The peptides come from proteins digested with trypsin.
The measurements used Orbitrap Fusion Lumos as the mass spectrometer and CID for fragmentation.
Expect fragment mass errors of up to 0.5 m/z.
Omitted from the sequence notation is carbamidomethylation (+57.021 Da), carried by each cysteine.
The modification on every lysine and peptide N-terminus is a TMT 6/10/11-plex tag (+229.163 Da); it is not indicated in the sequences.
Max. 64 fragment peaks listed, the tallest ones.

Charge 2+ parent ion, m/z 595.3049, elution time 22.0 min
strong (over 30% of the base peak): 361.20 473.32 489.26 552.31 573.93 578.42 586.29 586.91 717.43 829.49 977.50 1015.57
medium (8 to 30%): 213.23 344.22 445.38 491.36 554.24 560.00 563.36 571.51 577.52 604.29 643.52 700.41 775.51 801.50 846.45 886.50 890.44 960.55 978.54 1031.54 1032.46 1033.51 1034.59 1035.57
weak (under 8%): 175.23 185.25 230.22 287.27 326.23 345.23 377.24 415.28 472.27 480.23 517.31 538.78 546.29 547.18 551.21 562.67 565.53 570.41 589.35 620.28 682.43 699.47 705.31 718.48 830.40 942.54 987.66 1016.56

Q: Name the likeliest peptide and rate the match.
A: NEIGGEGER, 99%

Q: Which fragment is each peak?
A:
mz,ion
829.49,b6
1015.57,b8
717.43,y7
361.20,y3
473.32,b2
604.29,y6
344.22,b1
846.45,y8
700.41,b5
643.52,b4
445.38,a2
886.50,b7
801.50,a6
1016.56,b8+i
699.47,y7-H2O
830.40,b6+i
175.23,y1
718.48,y7+i
472.27,y4-H2O
682.43,b5-H2O
287.27,y2-NH3

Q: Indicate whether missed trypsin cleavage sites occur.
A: No site was missed.

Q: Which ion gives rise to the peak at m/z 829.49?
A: m/z 829.49 = b6; the first 6 residues (NEIGGE), charge 1+.